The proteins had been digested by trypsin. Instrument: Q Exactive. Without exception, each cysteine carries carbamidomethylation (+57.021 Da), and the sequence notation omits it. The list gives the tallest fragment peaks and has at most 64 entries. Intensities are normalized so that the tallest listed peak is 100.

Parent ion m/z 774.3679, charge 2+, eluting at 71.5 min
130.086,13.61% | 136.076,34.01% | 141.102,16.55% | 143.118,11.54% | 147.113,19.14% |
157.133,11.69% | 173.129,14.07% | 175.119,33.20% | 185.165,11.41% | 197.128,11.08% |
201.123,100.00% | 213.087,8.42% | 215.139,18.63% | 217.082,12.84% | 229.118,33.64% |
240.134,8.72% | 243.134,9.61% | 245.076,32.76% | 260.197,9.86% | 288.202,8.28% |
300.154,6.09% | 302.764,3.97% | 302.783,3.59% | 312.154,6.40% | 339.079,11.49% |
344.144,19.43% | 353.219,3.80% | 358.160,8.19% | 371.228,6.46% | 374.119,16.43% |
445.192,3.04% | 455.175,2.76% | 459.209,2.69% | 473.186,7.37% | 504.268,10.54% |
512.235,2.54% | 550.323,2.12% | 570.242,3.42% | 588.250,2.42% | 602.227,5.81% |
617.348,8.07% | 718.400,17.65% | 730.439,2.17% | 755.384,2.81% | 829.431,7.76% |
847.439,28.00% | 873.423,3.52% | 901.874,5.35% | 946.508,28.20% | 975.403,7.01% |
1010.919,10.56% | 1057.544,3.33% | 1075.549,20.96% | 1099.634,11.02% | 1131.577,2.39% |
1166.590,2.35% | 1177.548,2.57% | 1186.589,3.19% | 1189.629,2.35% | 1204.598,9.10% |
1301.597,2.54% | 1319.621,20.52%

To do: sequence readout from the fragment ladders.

The neutral mass of the precursor (m/z 774.3679, 2+) is 1546.721 Da.

y ions: C-terminus first, starting mass water plus a proton (19.018):
y1 147.113: +128.095 = K
y2 260.197: +113.084 = L/I
y4 504.268: +244.071 = a gap that fits D + E, or M(+15.99) + P (order open)
y5 617.348: +113.080 = L/I
y6 718.400: +101.052 = T
y7 847.439: +129.039 = E
y8 946.508: +99.069 = V
y9 1075.549: +129.041 = E
y10 1204.598: +129.049 = E
y11 1319.621: +115.023 = D
Between the last y ion and the whole peptide (MH+): 228.11 = a gap that fits D + L/I, or E + V, or M + P (order open)

The b ladder begins at 1.007 (a proton) and is read from the N-terminus:
b2 229.118: +228.111 = a gap that fits D + L/I, or E + V, or M + P (order open)
b3 344.144: +115.026 = D
b4 473.186: +129.042 = E
b5 602.227: +129.041 = E

Reading, N- to C-terminus: <gap 228.111>DEEVETL<gap 244.071>LK (unresolved stretches are given as masses). Read L as L or I.

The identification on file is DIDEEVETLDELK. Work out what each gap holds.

228.111 Da is DI, whose residues add up to 228.111.
244.071 Da is DE, whose residues add up to 244.070.
The whole peptide comes to 1546.725 Da, against 1546.721 measured.

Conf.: near certain
Labelled peaks: a2 at 201.12, b2 at 229.12, int. DE at 245.08, y8 at 946.51, y7 at 847.44, y9 at 1075.55, y11 at 1319.62, b3 at 344.14, y1 at 147.11, int. TL at 215.14, y6 at 718.40, int. DEE at 374.12, y1-NH3 at 130.09, int. DE-CO at 217.08, int. TL-H2O at 197.13, y4 at 504.27, y2 at 260.20, int. EL at 243.13, y10 at 1204.60, int. IDE at 358.16, y5 at 617.35, y7-H2O at 829.43, b4 at 473.19, y3-H2O at 371.23, b5 at 602.23, y9-H2O at 1057.54, y10-H2O at 1186.59, a4 at 445.19, b4-H2O at 455.18, int. EVET at 459.21, y11-H2O at 1301.60